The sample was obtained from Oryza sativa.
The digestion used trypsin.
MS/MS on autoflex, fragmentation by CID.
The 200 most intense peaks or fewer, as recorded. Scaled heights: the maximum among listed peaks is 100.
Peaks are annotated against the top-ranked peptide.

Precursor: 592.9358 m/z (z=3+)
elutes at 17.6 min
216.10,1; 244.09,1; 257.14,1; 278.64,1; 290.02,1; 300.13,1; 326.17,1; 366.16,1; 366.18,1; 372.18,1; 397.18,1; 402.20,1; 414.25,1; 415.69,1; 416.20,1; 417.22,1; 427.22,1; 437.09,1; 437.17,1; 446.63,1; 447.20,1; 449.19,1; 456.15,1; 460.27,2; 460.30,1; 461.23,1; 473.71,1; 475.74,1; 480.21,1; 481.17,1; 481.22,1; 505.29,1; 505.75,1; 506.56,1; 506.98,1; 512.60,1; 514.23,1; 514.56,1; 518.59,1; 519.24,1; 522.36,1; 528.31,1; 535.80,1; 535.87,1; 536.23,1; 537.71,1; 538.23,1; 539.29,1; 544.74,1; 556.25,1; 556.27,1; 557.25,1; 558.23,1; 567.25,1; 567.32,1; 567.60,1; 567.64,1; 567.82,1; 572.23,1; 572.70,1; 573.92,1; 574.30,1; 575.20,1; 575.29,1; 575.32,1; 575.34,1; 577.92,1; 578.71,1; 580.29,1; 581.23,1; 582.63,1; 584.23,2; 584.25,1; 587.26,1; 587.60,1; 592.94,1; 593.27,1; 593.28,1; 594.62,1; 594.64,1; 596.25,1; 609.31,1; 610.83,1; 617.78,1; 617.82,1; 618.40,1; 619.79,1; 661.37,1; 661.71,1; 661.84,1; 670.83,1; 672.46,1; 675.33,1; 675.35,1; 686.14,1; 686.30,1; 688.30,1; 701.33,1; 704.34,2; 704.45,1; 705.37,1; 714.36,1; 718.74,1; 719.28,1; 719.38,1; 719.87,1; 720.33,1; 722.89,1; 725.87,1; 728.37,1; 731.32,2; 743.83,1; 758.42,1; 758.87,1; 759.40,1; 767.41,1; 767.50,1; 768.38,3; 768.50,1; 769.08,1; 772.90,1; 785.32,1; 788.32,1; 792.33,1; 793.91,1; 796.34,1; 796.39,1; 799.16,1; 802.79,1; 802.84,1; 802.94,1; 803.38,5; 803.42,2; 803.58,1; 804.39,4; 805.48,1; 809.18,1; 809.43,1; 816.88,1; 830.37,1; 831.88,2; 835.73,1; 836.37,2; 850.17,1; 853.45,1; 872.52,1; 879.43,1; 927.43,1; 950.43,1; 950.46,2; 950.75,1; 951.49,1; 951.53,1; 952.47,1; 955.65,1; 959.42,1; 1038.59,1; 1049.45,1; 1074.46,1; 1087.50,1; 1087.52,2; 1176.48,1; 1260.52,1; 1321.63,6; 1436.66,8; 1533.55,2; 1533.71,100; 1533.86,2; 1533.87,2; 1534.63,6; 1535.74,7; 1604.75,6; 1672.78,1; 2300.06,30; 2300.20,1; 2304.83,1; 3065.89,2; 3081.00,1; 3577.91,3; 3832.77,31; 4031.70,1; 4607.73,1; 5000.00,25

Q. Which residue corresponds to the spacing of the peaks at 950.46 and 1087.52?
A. The observed gap, 137.06, agrees with the residue mass of histidine (H), 137.06.

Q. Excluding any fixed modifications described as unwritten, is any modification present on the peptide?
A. No, none.

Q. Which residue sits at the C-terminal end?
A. Arginine (R)

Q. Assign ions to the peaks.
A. 460.27 [y3 +WVR], 575.29 [y4 +D], 704.34 [y5 +E], 803.42 [y6 +V], 402.20 [y6++], 950.46 [y7 +F], 475.74 [y7++], 1087.52 [y8 +H], 1321.63 [y10 +SF], 1436.66 [y11 +D], 1533.71 [y12 +P], 1604.75 [y13 +A], 244.09 [b3 +DGA], 216.10 [a3], 587.26 [p-NH3+++], 592.94 [p+++], 519.24 [internal SFHF], 584.25 [internal PDSFH], 731.32 [internal PDSFHF], 587.60 [p-NH3+++ isotope], 593.27 [p+++ isotope]

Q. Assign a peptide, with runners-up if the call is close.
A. DGAPDSFHFVEDWVR [almost certain]

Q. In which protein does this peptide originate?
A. Carbonic anhydrase (Os01g0639900, Q0JKY8), residues 196 to 210; number of other genes with the same peptide: 2.

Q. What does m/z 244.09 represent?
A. The m/z 244.09 peak is b3, meaning the first 3 residues (DGA), charge 1+.

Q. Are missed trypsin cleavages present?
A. Zero.